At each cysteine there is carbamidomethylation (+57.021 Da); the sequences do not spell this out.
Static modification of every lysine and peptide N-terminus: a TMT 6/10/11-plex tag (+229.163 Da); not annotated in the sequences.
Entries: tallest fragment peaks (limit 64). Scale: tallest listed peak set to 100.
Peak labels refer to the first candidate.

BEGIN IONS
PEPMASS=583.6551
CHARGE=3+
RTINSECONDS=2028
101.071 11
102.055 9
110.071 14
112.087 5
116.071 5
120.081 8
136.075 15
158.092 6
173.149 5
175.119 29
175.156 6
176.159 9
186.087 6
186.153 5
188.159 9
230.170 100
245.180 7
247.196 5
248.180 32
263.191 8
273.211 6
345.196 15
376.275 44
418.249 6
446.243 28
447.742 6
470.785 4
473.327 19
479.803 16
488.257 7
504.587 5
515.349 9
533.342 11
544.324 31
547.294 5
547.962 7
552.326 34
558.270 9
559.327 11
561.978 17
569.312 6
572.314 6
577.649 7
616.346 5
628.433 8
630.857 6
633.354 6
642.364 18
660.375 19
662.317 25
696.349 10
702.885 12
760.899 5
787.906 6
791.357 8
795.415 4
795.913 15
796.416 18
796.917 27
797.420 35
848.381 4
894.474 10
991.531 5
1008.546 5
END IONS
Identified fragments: immonium Q (101.071); immonium E (102.055); immonium R-NH3 (112.087); whole tag (230.170); b1 (345.196); y1 (376.275); a2 (418.249); b2 (446.243); y6^2+ (479.803); y2-NH3 (515.349); y7^2+ (544.324); b3 (547.294); p-H2O^3+ (577.649); y3-NH3 (628.433); b4 (662.317); y10^2+ (702.885); b5 (791.357); b6 (848.381)
Top hit: DTTDEGQQLRK - 99%
Formula: C67[13C]8H127N19[15N]2O26
Calculated mass: 1747.9470 Da
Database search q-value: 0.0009
Observed mass: 1747.943 Da
Residues the ladder does not order: Q7-R10

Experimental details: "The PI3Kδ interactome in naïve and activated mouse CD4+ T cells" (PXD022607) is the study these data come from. This sample is of Mus musculus origin. The digest was prepared with trypsin. Which instrument and fragmentation? Q Exactive Plus and HCD.